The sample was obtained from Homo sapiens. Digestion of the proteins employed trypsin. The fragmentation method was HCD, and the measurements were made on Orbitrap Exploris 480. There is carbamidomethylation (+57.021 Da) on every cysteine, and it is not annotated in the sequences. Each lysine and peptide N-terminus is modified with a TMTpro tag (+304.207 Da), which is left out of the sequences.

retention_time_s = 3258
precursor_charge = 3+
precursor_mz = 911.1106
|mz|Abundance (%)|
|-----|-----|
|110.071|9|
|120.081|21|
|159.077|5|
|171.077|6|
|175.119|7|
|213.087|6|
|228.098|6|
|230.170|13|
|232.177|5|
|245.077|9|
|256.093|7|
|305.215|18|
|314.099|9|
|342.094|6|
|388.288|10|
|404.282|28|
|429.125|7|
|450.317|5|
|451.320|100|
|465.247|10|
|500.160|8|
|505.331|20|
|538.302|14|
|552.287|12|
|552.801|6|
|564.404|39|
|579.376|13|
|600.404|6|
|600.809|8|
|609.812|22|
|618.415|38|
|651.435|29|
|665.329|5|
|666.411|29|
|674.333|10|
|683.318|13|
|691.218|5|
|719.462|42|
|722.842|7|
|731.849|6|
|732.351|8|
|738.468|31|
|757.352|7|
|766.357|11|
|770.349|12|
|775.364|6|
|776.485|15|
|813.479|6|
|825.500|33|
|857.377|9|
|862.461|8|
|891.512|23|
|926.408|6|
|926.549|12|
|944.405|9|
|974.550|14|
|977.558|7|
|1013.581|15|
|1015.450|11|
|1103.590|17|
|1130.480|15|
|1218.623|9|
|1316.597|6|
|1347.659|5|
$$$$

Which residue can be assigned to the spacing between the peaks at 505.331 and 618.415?
Measured gap 113.084 versus residue mass 113.084: a match to leucine or isoleucine (L/I).

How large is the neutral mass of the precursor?
2730.310 Da [(m/z − 1.00728) × 3].

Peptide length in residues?
20 amino acid residues.

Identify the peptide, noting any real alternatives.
{"VTLTGDT(+79.97)EDEDSASTSSSLK": "99%"}

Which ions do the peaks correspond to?
451.320 (y1) | 564.404 (y2) | 651.435 (y3) | 738.468 (y4) | 825.500 (y5) | 926.549 (y6) | 1013.581 (y7) | 404.282 (b1) | 505.331 (b2) | 618.415 (b3) | 719.462 (b4) | 776.485 (b5) | 891.512 (b6) | 1316.597 (b9) | 600.404 (b3-H2O) | 974.550 (b7-H3PO4) | 1103.590 (b8-H3PO4) | 1218.623 (b9-H3PO4) | 1347.659 (b10-H3PO4) | 159.077 (internal TG) | 245.077 (internal ED) | 305.215 (cleaved tag)

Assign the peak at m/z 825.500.
The ion at m/z 825.500 is y5, corresponding to the last 5 residues (SSSLK), charge 1+.